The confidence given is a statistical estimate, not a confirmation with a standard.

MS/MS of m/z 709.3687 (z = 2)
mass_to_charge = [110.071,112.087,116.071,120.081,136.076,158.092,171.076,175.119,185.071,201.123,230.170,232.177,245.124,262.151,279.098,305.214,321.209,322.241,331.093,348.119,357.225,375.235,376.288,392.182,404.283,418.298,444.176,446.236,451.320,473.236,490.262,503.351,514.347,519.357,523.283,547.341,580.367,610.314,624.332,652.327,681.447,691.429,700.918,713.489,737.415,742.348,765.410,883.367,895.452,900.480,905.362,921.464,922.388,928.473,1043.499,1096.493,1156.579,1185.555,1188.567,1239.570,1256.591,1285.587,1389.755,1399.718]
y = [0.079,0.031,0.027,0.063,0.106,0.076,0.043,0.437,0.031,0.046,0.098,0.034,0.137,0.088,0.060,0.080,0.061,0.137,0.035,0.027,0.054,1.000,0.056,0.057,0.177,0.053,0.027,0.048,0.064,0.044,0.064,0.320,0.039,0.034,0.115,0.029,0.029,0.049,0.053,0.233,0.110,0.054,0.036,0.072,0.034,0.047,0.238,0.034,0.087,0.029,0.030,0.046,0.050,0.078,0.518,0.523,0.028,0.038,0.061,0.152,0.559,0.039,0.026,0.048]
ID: (+304.21)-W(+31.99)ELYDISR
Match confidence: 0.90
Modified residues: a TMTpro tag on the N-terminus and dioxidation on W1; Elemental formula: C58[13C]7H97N13[15N]2O20; Calculated mass: 1416.7210 Da; Matched intensity: 51%; Bond coverage: 7 of 7; Taxon: Mus musculus; Residues whose order the peaks leave open: none
Marked peaks: [(112.087, "immonium R-NH3"), (136.076, "immonium Y"), (158.092, "y1-NH3+"), (175.119, "y1+"), (201.123, "int(IS)"), (245.124, "y2-NH3+"), (262.151, "y2+"), (279.098, "int(YD)"), (305.214, "cleaved tag"), (357.225, "y3-H2O+"), (375.235, "y3+"), (392.182, "int(LYD)"), (473.236, "y4-NH3+"), (490.262, "y4+"), (523.283, "b1+"), (624.332, "a2+"), (652.327, "b2+"), (737.415, "a3+"), (765.410, "b3+"), (895.452, "y7+"), (900.480, "a4+"), (928.473, "b4+"), (1043.499, "b5+"), (1156.579, "b6+")]

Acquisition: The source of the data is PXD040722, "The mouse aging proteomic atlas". Source species: Mus musculus. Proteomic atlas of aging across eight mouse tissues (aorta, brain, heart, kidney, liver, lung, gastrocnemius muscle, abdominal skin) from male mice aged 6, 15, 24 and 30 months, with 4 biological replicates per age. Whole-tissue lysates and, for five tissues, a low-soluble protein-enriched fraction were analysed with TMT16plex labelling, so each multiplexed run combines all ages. The sample was digested using trypsin. The data come from Orbitrap Fusion Lumos.